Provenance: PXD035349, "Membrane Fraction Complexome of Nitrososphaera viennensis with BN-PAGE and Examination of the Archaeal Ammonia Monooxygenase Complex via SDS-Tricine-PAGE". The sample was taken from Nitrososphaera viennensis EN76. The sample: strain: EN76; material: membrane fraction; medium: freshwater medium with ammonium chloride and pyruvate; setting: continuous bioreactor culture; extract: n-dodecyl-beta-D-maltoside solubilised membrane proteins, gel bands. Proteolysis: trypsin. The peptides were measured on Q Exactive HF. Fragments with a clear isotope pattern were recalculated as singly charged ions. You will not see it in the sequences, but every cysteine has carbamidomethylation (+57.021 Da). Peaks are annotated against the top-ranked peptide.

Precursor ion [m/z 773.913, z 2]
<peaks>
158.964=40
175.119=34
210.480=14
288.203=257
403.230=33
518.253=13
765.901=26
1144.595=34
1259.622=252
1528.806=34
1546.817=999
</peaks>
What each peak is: 175.119 y1, 288.203 y2, 403.230 y3, 518.253 y4, 1144.595 b11, 1259.622 b12, 1546.817 p
Potential peptides: {"VVAELPGVNKDDLR, carrying a sodium ion in place of a proton (+21.982 Da) at an undetermined site": "40%", "another sequence or form": "60%"}
Neutral mass: 1545.811 Da